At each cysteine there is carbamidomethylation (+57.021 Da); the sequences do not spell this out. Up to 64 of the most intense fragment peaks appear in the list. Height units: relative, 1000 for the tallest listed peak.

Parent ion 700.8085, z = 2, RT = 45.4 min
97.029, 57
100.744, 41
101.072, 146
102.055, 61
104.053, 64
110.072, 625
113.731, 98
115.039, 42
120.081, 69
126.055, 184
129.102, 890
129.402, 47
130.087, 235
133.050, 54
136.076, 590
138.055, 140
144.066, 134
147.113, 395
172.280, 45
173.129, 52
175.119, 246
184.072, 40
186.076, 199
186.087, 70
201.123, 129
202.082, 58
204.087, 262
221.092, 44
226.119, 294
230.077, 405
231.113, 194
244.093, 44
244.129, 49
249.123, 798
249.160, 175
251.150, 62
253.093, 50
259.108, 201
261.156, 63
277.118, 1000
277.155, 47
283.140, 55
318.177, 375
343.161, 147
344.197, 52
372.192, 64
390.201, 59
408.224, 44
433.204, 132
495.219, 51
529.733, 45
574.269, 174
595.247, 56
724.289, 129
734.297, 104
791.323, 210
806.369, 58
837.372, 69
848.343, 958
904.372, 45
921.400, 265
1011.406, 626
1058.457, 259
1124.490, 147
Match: NDLHDELMDGNK (0.99)
Modified residues: none
Backbone bonds with an ion: 10 of 11
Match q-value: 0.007
Observed mass: 1399.602 Da
Residues the ladder does not order: N1-D2
Fragment assignments:
- imm E, 102.055
- imm M, 104.053
- imm H, 110.072
- y1-H2O, 129.102
- y1-NH3, 130.087
- y1, 147.113
- a2, 202.082
- b2, 230.077
- y2-NH3, 244.129
- y2, 261.156
- y3, 318.177
- b3, 343.161
- y4, 433.204
- internal LHDE, 495.219
- y9++, 529.733
- b5, 595.247
- b6, 724.289
- y7, 806.369
- b7, 837.372
- y8-NH3, 904.372
- y8, 921.400
- y9, 1058.457
Another precursor seems to contribute: EFIYGGCGGNGNR, 2+, precursor 700.81. Ions: y1 175.119, b2 277.118, b3 390.201, y6 574.269, y7 734.297, y8 791.323, y9 848.343, y10 1011.406, y11 1124.490

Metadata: Digestion enzyme: trypsin. For these measurements the instrument was Q Exactive.